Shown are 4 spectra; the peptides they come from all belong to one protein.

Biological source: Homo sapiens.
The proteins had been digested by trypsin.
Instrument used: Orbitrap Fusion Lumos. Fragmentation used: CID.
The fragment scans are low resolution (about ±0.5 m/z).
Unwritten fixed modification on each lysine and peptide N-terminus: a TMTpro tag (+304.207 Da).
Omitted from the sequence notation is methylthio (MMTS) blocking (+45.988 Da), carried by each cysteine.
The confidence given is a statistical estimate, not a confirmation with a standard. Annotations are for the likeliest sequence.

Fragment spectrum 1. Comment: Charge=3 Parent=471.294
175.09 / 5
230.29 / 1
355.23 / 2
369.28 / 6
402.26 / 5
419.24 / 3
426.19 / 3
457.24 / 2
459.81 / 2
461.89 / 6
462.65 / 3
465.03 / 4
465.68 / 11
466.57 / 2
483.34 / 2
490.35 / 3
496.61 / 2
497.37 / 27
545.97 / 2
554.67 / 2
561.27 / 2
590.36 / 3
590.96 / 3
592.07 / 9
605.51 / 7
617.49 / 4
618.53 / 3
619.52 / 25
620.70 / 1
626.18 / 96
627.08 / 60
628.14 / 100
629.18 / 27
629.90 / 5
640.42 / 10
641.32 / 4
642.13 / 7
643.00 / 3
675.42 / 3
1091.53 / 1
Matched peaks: 175.09 -> y1, 419.24 -> y3, 490.35 -> y4, 561.27 -> y5, 675.42 -> y6, 369.28 -> b1(2+), 426.19 -> b2(2+), 461.89 -> b3(2+), 497.37 -> b4(2+), 619.52 -> b6(2+), 402.26 -> y3-NH3, 465.68 -> p-H2O(3+)
Proposed sequence: KNAAPFR
Probability correct: 99%
Other possibilities: -

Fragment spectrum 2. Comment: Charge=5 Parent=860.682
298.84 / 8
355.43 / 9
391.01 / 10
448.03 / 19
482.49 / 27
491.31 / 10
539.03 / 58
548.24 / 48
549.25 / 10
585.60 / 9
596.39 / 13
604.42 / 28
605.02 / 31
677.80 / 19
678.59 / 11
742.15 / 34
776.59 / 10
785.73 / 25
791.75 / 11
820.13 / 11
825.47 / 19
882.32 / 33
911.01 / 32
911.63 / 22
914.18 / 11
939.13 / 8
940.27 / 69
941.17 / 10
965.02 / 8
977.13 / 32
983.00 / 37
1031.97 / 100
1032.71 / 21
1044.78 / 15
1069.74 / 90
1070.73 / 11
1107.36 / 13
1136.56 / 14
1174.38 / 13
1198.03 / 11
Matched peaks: 548.24 -> y2, 585.60 -> y7(2+), 1044.78 -> y12(2+), 791.75 -> y15(3+), 825.47 -> y16(3+), 882.32 -> y18(3+), 911.01 -> y19(3+), 940.27 -> y20(3+), 983.00 -> y21(3+), 1031.97 -> y22(3+), 1069.74 -> y23(3+), 1198.03 -> y27(3+), 596.39 -> b3, 298.84 -> b3(2+), 355.43 -> b4(2+), 391.01 -> b5(2+), 448.03 -> b6(2+), 491.31 -> b7(2+), 604.42 -> b9(2+), 677.80 -> b10(2+), 742.15 -> b11(2+), 914.18 -> b15(2+), 965.02 -> b16(2+), 785.73 -> b12(2+) or y15-H2O(3+), 549.25 -> y2 iso1
Proposed sequence: GPHLANSILFQSSGLTNGIIEEKDIHEELPK
Probability correct: 99%
Other possibilities: -

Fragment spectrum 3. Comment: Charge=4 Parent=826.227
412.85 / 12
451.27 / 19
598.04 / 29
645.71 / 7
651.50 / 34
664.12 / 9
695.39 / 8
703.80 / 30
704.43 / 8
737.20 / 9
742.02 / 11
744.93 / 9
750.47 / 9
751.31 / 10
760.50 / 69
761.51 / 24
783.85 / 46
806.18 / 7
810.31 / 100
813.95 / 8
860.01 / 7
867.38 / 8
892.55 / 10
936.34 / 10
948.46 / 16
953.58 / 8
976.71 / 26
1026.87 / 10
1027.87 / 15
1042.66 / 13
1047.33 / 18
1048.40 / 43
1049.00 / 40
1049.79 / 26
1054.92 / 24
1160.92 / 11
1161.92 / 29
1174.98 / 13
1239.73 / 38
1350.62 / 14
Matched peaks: 451.27 -> y1, 412.85 -> y4(2+), 953.58 -> y5, 1350.62 -> y9, 948.46 -> y11(2+), 1054.92 -> y13(2+), 598.04 -> b5(2+), 760.50 -> b8(2+), 976.71 -> b9(2+), 651.50 -> b9(3+), 783.85 -> b13(3+), 1239.73 -> b14(2+), 703.80 -> b7(2+) or y13(3+)
Proposed sequence: KLETNPDIKPSNVEPM(ox)EK
Probability correct: 99%
Other possibilities: -

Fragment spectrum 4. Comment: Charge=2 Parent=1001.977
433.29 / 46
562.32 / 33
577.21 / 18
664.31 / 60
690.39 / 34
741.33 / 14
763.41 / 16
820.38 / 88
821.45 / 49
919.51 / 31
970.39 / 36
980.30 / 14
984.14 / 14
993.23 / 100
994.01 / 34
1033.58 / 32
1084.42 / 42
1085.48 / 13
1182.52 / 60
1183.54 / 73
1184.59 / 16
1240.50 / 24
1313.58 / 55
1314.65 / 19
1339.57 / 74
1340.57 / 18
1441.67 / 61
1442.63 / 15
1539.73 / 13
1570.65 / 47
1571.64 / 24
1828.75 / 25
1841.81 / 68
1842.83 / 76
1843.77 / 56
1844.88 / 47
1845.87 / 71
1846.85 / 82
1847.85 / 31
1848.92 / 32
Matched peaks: 577.21 -> y5, 664.31 -> y6, 763.41 -> y7, 820.38 -> y8, 919.51 -> y9, 1033.58 -> y10, 1182.52 -> y11, 1313.58 -> y12, 1441.67 -> y13, 1570.65 -> y14, 433.29 -> b1, 562.32 -> b2, 690.39 -> b3, 970.39 -> b5, 1084.42 -> b6, 1183.54 -> b7, 1240.50 -> b8, 1339.57 -> b9, 1828.75 -> b14, 1539.73 -> b11-H2O, 993.23 -> p-H2O(2+), 1085.48 -> b6 iso1, 1184.59 -> b7 iso1, 1314.65 -> y12 iso1, 1340.57 -> b9 iso1, 1442.63 -> y13 iso1, 1571.64 -> y14 iso1
Proposed sequence: QEQMCNVGVSMGLTR
Probability correct: 99%
Other possibilities: -

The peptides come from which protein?
Guanine nucleotide-binding protein-like 3 (GNL3, Q9BVP2).

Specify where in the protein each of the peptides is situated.
KLETNPDIKPSNVEPMEK (91-108), KNAAPFR (224-230), QEQMCNVGVSMGLTR (276-290), GPHLANSILFQSSGLTNGIIEEKDIHEELPK (445-475).

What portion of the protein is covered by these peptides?
Sequence coverage is 13% (71 of 549 residues).